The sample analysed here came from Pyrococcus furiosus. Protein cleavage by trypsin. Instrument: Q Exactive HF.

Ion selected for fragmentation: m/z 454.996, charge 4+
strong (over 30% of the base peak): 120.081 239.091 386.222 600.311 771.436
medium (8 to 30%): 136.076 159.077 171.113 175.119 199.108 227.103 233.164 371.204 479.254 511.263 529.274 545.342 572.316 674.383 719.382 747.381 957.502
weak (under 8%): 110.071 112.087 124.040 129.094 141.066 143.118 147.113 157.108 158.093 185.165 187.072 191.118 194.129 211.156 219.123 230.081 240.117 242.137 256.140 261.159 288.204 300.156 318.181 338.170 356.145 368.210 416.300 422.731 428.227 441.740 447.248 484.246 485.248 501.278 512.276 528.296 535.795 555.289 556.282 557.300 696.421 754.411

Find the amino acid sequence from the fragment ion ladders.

Taking the precursor at m/z 454.996 with its charge of 4+, we get a neutral mass of 1815.955 Da.

Here is the y series, read from the C-terminus and starting from water plus a proton (19.018):
y1 175.119: +156.101 = R
y2 288.204: +113.085 = L/I
y3 416.300: +128.096 = K
y4 545.342: +129.042 = E
y5 674.383: +129.041 = E
y6 771.436: +97.053 = P
y? 957.502: +186.066 = a gap consistent with W, or A + D, or E + G
Intact peptide (MH+) less the final y ion: 859.46 = a gap, left open

b ions: N-terminus first, starting mass one proton (1.007):
b? 371.204: +370.197 = a gap, left open
b? 428.227: +57.023 = G
b? 529.274: +101.047 = T
b? 600.311: +71.037 = A
b? 747.381: +147.070 = F

From b 747.381, y 957.502 and the neutral mass: 113.09 = L/I

Result: [370.197]GTAFL[186.066]PEEKLR, incomplete where a mass is shown. Read L as L or I.

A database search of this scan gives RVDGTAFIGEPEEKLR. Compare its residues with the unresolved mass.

Gap 370.197 -> RVD (370.196)
Gap 186.066 -> GE (186.064)
Total: 1815.948 Da calculated, 1815.955 Da from the precursor.

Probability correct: 99%
Explained peaks:
* 112.087 = imm. R-NH3
* 120.081 = imm. F
* 141.066 = internal-GT-H2O
* 143.118 = internal-IG-CO
* 157.108 = y1-H2O
* 158.093 = y1-NH3
* 159.077 = internal-GT
* 171.113 = internal-IG
* 175.119 = y1
* 187.072 = internal-GE
* 199.108 = internal-EP-CO
* 227.103 = internal-EP
* 233.164 = internal-FI-CO
* 261.159 = internal-FI
* 288.204 = y2
* 300.156 = internal-IGE
* 318.181 = internal-FIG
* 356.145 = internal-EPE
* 371.204 = b3
* 386.222 = y6++
* 416.300 = y3
* 428.227 = b4
* 441.740 = y7-H2O++
* 479.254 = y8++
* 501.278 = a5
* 511.263 = b5-H2O
* 529.274 = b5
* 535.795 = y9++
* 545.342 = y4
* 572.316 = a6
* 600.311 = b6
* 674.383 = y5
* 719.382 = a7
* 747.381 = b7
* 754.411 = y6-NH3
* 771.436 = y6
* 957.502 = y8